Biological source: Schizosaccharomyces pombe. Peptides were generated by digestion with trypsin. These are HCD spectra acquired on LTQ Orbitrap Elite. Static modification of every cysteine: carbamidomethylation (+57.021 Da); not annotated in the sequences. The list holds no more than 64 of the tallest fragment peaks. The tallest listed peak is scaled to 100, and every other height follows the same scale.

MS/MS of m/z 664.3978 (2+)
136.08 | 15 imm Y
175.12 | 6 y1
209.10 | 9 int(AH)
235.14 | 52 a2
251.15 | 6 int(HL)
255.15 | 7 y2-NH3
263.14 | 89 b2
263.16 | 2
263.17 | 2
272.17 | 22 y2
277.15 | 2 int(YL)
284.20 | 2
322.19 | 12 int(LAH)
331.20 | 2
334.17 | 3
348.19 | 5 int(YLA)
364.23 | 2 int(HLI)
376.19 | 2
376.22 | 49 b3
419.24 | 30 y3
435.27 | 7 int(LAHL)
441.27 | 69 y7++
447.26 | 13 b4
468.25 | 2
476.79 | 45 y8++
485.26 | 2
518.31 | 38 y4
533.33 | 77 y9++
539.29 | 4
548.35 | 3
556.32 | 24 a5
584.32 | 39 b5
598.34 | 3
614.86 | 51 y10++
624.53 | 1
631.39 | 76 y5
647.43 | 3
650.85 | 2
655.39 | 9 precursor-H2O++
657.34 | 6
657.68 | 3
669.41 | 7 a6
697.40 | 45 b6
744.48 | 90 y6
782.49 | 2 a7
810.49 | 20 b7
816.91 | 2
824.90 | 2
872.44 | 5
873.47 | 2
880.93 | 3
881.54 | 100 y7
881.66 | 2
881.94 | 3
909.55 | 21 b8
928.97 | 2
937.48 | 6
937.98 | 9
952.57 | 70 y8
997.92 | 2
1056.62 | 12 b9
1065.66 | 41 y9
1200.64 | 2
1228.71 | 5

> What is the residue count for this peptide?
It has 11 residues.

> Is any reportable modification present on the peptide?
No, there is none to report.

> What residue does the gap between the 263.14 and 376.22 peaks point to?
The spacing of 113.08 matches leucine or isoleucine (L/I), whose residue mass is 113.08.

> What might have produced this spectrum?
VYLAHLIVFPR, 99%

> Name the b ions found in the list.
b2, b3, b4, b5, b6, b7, b8 and b9.